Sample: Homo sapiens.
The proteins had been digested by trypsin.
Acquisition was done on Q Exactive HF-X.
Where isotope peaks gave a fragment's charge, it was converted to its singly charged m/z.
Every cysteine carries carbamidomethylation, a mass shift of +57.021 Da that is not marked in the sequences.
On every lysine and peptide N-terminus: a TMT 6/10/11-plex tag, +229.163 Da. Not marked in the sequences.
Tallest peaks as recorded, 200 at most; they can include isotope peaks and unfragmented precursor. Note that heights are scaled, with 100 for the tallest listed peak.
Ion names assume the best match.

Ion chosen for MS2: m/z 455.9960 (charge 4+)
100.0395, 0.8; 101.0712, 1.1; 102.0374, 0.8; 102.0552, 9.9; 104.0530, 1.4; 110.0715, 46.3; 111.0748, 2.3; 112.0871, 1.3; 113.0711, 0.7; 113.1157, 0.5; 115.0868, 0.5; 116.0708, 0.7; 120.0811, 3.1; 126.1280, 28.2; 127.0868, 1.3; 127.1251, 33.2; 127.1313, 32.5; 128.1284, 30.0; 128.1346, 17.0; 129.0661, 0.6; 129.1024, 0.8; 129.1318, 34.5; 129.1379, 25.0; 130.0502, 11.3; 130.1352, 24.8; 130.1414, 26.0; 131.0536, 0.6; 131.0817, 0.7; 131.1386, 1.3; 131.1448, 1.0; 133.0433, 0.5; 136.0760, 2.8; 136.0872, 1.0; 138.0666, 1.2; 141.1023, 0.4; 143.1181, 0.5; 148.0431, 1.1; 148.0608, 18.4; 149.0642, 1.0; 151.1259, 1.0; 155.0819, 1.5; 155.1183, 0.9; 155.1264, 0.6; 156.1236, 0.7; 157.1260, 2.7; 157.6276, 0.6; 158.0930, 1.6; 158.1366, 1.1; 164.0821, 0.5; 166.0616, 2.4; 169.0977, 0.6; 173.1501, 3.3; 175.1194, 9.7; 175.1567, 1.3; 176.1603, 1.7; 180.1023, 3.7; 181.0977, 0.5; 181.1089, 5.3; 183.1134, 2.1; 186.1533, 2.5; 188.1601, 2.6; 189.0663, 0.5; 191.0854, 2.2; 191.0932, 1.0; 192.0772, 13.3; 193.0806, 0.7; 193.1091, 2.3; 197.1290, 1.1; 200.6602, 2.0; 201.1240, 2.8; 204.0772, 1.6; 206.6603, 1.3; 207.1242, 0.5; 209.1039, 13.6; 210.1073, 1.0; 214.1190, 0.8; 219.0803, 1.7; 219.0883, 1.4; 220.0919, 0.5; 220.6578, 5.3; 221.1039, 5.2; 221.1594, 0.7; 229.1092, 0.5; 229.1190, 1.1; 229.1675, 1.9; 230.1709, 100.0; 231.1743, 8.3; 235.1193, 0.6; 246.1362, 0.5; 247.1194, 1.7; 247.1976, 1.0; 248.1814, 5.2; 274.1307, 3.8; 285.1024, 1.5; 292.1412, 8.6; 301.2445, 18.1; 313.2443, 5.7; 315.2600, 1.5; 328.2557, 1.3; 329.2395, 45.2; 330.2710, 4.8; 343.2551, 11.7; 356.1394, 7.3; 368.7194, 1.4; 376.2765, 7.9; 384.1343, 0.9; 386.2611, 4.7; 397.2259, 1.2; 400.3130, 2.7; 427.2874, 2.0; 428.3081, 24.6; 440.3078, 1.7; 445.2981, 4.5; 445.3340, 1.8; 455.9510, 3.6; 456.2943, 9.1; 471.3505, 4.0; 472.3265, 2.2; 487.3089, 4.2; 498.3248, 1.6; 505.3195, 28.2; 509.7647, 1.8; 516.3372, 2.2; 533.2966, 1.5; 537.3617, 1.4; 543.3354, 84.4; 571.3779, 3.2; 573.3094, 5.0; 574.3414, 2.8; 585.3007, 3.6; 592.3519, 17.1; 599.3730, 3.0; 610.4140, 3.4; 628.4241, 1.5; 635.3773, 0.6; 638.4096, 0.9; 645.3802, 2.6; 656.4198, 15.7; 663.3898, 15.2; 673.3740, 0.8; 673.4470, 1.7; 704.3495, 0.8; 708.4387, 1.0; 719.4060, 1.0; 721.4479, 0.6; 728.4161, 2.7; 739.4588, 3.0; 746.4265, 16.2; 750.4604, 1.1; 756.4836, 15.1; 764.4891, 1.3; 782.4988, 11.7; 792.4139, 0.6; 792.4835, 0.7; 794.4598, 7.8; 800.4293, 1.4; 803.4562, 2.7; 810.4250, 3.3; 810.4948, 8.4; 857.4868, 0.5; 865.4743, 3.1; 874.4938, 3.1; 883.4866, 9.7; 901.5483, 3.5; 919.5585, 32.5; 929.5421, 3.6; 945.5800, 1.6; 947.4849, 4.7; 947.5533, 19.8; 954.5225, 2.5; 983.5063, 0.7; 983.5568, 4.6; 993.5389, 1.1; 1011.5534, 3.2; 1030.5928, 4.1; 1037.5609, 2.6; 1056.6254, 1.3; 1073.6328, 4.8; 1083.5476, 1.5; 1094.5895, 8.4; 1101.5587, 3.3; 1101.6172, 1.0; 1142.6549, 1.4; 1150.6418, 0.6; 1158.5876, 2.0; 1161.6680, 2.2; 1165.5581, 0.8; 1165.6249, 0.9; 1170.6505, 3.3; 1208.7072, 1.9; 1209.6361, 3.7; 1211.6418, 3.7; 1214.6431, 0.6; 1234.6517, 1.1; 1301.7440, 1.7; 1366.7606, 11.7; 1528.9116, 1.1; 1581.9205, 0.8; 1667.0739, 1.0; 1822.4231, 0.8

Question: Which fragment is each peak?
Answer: 148.0608 y1 | 505.3195 y2 | 592.3519 y3 | 663.3898 y4 | 810.4250 y5 | 947.4849 y6 | 509.7647 y7++ | 1165.5581 y8 | 329.2395 b1 | 428.3081 b2 | 543.3354 b3 | 656.4198 b4 | 803.4562 b5 | 874.4938 b6 | 1011.5534 b7 | 1158.5876 b8 | 130.0502 y1-H2O | 487.3089 y2-H2O | 574.3414 y3-H2O | 645.3802 y4-H2O | 746.4265 y5-CH4SO | 792.4139 y5-H2O | 883.4866 y6-CH4SO | 954.5225 y7-CH4SO | 1101.5587 y8-CH4SO | 1214.6431 y9-CH4SO | 638.4096 b4-H2O | 739.4588 b5-CH4SO | 810.4948 b6-CH4SO | 947.5533 b7-CH4SO | 993.5389 b7-H2O | 1094.5895 b8-CH4SO | 1165.6249 b9-CH4SO | 301.2445 a1 | 400.3130 a2 | 628.4241 a4 | 983.5568 a7 | 181.1089 internal-AH-CO | 191.0854 internal-M[Oxidation]A-CO | 201.1240 internal-DL-CO | 209.1039 internal-AH | 219.0803 internal-M[Oxidation]A | 229.1190 internal-DL | 285.1024 internal-HM[Oxidation] | 356.1394 internal-M[Oxidation]AH | 427.2874 internal-SK-H2O | 445.2981 internal-SK | 498.3248 internal-ASK-H2O | 516.3372 internal-ASK | 102.0552 immonium E | 104.0530 immonium M | 110.0715 immonium H | 230.1709 whole tag | 126.1280 tag reporter | 127.1251 tag reporter | 127.1313 tag reporter | 128.1284 tag reporter | 128.1346 tag reporter | 129.1318 tag reporter | 129.1379 tag reporter | 130.1352 tag reporter | 130.1414 tag reporter | 131.1386 tag reporter | 131.1448 tag reporter | 111.0748 immonium H M+1 | 131.0536 y1-H2O M+1 | 149.0642 y1 M+1 | 210.1073 internal-AH M+1 | 231.1743 whole tag M+1

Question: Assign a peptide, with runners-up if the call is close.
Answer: VVDLM[Oxidation]AHM[Oxidation]ASKE
Reliability: near certain, 99%

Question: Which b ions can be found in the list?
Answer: b1, b2, b3, b4, b5, b6, b7 and b8.

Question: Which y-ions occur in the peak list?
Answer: y1, y2, y3, y4, y5, y6, y7 and y8.

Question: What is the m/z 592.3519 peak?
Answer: m/z 592.3519 = y3; the last 3 residues (SKE), charge 1+.